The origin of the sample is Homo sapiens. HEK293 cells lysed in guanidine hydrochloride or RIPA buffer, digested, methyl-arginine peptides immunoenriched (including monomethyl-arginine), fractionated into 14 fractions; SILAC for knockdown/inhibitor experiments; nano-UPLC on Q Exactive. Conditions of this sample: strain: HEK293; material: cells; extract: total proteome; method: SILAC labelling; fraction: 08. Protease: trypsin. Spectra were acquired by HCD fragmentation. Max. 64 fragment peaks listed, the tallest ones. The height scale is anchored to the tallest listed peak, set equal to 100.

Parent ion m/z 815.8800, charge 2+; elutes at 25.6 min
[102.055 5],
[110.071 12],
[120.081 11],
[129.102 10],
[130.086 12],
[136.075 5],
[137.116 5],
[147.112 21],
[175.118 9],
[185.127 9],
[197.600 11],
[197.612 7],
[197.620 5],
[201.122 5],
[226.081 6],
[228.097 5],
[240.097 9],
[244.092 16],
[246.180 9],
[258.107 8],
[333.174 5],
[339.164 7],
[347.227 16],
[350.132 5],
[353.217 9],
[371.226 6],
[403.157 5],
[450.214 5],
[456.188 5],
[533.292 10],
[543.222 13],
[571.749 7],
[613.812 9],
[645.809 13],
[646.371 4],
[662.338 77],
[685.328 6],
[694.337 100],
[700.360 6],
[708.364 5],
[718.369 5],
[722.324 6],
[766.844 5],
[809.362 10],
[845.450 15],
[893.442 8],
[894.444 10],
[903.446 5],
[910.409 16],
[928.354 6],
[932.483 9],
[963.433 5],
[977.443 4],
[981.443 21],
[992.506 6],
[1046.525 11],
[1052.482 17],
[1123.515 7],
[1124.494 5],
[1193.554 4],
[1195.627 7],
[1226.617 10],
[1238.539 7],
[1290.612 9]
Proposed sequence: ENPPM(+15.99)NSPC(+57.02)QITVK
Reliability: almost certain
Calculated monoisotopic mass: 1629.7491 Da | Error: -2.2 ppm | Share of listed intensity explained: 54% | Bonds covered: 9 of 13 | Protein match: Ubiquitin carboxyl-terminal hydrolase 16 (USP16, Q9Y5T5) | Position in protein: 183-196 | Species: Homo sapiens
Ion assignments: 102.055 a1, 129.102 y1-H2O, 130.086 y1-NH3, 147.112 y1, 226.081 b2-H2O, 244.092 b2, 246.180 y2, 347.227 y3, 456.188 int. NPPM(+15.99), 543.222 int. PPM(+15.99)NS, 613.812 y11-CH4SO++, 645.809 y11++, 662.338 y12-CH4SO++, 685.328 y12-H2O++, 694.337 y12++, 845.450 y7, 932.483 y8, 1046.525 y9, 1193.554 y10, 1226.617 y11-CH4SO, 1290.612 y11